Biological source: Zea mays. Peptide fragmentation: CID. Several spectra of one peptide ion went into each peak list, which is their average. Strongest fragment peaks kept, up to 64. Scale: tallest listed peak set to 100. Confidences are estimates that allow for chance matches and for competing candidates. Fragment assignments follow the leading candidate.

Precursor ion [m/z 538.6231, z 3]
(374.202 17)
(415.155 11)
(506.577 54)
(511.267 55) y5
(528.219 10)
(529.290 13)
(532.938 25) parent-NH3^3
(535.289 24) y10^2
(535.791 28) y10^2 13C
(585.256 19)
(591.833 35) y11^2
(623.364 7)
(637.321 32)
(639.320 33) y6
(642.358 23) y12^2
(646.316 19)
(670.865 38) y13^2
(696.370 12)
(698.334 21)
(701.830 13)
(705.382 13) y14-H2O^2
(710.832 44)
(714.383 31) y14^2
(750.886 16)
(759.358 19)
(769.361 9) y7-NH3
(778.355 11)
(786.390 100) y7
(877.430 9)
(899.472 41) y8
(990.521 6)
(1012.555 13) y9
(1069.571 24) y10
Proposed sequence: WSGTLGLIFQHAGAR, 0.99
Formula: C74H112N22O19
Matched intensity: 60%
Cleavages seen: 10 of 14